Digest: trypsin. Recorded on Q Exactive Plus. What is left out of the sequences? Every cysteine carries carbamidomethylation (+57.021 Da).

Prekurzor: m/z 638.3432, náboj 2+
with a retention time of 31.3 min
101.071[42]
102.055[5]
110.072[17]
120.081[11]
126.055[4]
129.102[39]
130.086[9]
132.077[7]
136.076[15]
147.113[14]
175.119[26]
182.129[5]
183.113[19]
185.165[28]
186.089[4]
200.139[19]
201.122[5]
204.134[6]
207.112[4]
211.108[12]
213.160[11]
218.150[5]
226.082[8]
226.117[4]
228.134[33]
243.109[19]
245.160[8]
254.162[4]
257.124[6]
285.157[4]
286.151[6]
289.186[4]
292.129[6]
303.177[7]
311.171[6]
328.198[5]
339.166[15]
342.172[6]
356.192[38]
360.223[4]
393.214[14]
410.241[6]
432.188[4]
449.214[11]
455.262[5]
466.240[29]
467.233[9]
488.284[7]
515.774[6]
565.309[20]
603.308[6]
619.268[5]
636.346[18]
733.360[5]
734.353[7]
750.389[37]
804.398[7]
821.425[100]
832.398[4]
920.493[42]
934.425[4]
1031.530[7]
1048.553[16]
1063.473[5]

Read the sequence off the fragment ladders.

Precursor m/z 638.3432 at 2+ works out to 1274.672 Da neutral mass.

From the C-terminus, the y series, with water plus one proton (19.018) as its origin:
y1 175.119: +156.101 = R
y2 303.177: +128.058 = Q
y3 466.240: +163.063 = Y
y4 565.309: +99.069 = V
y5 636.346: +71.037 = A
y6 750.389: +114.043 = N
y7 821.425: +71.036 = A
y8 920.493: +99.068 = V
y9 1048.553: +128.060 = Q
Delta mass, final y ion to intact peptide (MH+): 227.13 = a gap (could be A + R, or L/I + N, or Q + V, in either order)

b-ion series, N-terminus onward, starting at 1.007 (a proton):
b2 228.134: +227.127 = a gap (could be A + R, or L/I + N, or Q + V, in either order)
b3 356.192: +128.058 = Q
b4 455.262: +99.070 = V

What the steps support is [227.127 Da]QVANAVYQR; they leave the rest open.

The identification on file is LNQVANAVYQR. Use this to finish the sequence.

LN accounts for the 227.127 gap (calc. 227.127).
Peptide mass: 1274.673 Da (calculated).

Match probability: 0.99
Marked peaks: 821.425 = y7; 101.071 = Q immonium; 920.493 = y8; 356.192 = b3; 750.389 = y6; 228.134 = b2; 466.240 = y3; 175.119 = y1; 565.309 = y4; 243.109 = internal NQ; 200.139 = a2; 636.346 = y5; 1048.553 = y9; 339.166 = b3-NH3; 136.076 = Y immonium; 211.108 = b2-NH3; 449.214 = y3-NH3; 804.398 = y7-NH3; 303.177 = y2; 1031.530 = y9-NH3; 286.151 = y2-NH3; 257.124 = internal ANA; 292.129 = internal YQ; 328.198 = a3; 455.262 = b4; 733.360 = y6-NH3; 186.089 = internal AN; 285.157 = internal VAN
Probably mixed in: LVEAEMDGAAAAK (2+, m/z 638.32): 147.113 = y1; 213.160 = b2; 218.150 = y2; 289.186 = y3; 360.223 = y4; 488.284 = y6; 603.308 = y7; 734.353 = y8; 934.425 = y10; 1063.473 = y11